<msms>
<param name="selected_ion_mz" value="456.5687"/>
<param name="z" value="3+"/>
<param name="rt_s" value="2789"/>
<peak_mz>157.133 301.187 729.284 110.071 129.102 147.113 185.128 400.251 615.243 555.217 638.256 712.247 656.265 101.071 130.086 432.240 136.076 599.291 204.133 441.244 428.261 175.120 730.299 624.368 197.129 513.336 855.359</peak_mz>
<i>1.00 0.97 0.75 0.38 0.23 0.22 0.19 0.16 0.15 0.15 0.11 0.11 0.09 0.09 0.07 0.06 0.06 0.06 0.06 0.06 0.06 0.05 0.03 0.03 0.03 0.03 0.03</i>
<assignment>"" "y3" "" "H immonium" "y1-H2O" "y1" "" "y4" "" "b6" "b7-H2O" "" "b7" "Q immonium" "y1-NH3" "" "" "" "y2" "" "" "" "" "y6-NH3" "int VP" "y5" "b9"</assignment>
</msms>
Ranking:
1) SDHSGATAQIVPGK: very high
Calculated mass: 1366.6841 Da | Intensity explained: 50% | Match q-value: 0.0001 | Protein match: SH3b domain-containing protein (PP_1245, Q88NG4) | Organism: Pseudomonas putida | Observed mass: 1366.684 Da | Order taken from the database: S1-A6, A8-Q9

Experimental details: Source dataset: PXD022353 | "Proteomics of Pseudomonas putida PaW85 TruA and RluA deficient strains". Organism(s): Pseudomonas putida KT2440. Sample details: strain: PaW85 (KT2440 isogenic); material: whole cells; genotype: rluA deletion; medium: M9 glucose + casamino acids; time: mid-log phase. Proteins were subjected to digestion with trypsin. Mass spectrometer used: LTQ Orbitrap XL.